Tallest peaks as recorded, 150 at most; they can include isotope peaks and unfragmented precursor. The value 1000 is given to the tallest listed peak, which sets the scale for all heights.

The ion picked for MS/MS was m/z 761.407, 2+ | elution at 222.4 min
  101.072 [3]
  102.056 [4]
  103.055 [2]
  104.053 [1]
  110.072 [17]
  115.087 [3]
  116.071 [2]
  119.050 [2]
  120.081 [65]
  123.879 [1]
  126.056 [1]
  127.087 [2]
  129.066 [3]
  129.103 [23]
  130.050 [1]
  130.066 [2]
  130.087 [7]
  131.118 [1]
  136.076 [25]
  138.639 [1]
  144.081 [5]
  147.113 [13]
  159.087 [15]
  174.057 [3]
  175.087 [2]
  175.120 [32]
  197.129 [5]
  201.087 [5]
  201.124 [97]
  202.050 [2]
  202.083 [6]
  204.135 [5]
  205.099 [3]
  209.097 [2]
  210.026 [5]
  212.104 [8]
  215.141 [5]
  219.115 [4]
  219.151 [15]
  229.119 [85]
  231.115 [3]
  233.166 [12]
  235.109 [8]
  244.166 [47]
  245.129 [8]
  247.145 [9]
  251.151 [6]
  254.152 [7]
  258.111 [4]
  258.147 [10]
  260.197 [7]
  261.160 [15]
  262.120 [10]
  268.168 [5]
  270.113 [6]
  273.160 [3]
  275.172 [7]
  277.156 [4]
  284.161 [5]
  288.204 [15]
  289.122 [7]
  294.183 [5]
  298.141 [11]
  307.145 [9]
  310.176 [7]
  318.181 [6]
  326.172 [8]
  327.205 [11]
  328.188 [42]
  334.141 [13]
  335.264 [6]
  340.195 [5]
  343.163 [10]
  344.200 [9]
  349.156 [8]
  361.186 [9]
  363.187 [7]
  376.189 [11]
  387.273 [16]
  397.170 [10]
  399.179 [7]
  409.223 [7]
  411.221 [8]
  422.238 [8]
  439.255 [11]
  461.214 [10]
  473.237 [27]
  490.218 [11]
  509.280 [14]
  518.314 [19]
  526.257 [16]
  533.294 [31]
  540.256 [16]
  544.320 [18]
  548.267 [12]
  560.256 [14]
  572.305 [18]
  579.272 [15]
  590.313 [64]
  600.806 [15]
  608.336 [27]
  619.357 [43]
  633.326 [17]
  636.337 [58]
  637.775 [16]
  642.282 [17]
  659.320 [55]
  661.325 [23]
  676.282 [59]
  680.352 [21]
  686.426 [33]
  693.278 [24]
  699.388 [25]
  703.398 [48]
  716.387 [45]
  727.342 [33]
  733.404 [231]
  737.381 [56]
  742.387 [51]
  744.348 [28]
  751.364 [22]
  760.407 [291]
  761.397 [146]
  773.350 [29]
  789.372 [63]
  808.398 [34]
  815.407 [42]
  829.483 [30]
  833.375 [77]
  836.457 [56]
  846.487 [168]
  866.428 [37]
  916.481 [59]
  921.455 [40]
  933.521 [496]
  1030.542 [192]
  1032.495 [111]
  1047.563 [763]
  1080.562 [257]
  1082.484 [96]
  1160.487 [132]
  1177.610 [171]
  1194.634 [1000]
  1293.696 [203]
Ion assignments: y1+ 175.120, y2+ 288.204, y3+ 387.273, y4+ 518.314, y5+ 619.357, y6+ 733.404, y7+ 846.487, y8+ 933.521, y9+ 1047.563, y10+ 1194.634, y11+ 1293.696, b2+ 229.119, b3+ 328.188, y9-NH3+ 1030.542, y10-NH3+ 1177.610, b3-H2O+ 310.176, a2+ 201.124, int NS 202.083, int VF-CO 219.151, int MV 231.115, int VF 247.145, int FN 262.120, int MVL 344.200, int VFN 361.186, immonium M 104.053, immonium F 120.081
Likeliest peptide: DIVFNSLNTMVLR
Posterior probability: 0.90
Chemical formula: C67H112N18O20S
Bond coverage: 11 of 12
Protein match: Rhoptry neck protein RON3 (BN1205_064400, V4YW47)
Organism: Toxoplasma gondii
Precursor neutral mass: 1520.799 Da
Probably co-isolated: NLVDPFVEVSFAGK, charge 2, m/z 761.40; its peaks: y1+ 147.113, y2+ 204.135, y3+ 275.172, b3+ 327.205, y4+ 422.238, y7+ 737.381, y8+ 836.457

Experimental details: Species in the dataset: Homo sapiens and Toxoplasma gondii RH. Sample conditions: strain: RH AP2XII-1 mAID / AP2XI-2 mAID; material: infected human foreskin fibroblast cells; genotype: AP2XII-1 and AP2XI-2 conditional double knockdown (auxin-inducible degron); treatment: indole-3-acetic acid (AP2 depletion); time: 48 h; medium: DMEM with 10% fetal bovine serum. Peptides were produced with trypsin as the protease. Recorded on Q Exactive HF.